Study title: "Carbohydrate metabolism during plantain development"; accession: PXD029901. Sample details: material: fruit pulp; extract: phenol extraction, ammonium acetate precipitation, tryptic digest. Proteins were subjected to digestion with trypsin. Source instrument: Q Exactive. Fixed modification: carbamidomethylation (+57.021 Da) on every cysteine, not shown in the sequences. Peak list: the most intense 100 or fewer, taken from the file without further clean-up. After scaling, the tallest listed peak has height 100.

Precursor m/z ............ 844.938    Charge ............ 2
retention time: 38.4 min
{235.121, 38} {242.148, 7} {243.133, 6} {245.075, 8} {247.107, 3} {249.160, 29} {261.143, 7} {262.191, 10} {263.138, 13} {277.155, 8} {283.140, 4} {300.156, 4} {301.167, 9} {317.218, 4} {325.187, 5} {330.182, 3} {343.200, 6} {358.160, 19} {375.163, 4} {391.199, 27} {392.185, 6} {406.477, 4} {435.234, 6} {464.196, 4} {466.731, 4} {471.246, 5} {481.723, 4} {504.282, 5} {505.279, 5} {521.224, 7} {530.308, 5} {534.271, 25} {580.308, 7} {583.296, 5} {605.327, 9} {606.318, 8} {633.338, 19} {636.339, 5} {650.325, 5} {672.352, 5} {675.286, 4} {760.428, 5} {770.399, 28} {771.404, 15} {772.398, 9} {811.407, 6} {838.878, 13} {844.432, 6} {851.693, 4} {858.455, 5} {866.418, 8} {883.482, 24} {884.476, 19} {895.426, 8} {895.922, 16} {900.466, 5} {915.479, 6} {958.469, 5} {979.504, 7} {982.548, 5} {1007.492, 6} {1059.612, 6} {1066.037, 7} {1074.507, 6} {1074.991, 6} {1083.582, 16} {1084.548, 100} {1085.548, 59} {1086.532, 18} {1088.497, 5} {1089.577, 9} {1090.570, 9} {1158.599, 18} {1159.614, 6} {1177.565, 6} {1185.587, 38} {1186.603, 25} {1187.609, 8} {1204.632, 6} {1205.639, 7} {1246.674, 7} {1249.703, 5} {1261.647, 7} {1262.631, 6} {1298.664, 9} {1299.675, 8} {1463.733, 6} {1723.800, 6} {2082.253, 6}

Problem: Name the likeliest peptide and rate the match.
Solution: {"YVQLTPEFIYPYR": 0.99}

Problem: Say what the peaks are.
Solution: y3+ (435.234), y6+ (858.455), y8+ (1084.548), y9+ (1185.587), y10+ (1298.664), b2+ (263.138), b3+ (391.199), b4+ (504.282), b5+ (605.327), y8-NH3++ (534.271), y8+ 13C (1085.548), y10+ 13C (1299.675)

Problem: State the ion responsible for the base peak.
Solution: m/z 1084.548 is y8+: the last 8 residues (PEFIYPYR), charge 1+.

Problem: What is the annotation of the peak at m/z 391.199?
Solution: The m/z 391.199 peak is b3+, meaning the first 3 residues (YVQ), charge 1+.

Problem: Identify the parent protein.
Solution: Pyrophosphate--fructose 6-phosphate 1-phosphotransferase (MUK42_12312, A0A9E7H9J1, Musa troglodytarum), residues 142 to 154; number of other genes with the same peptide: 2.

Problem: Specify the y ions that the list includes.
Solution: y3, y6, y8, y9 and y10.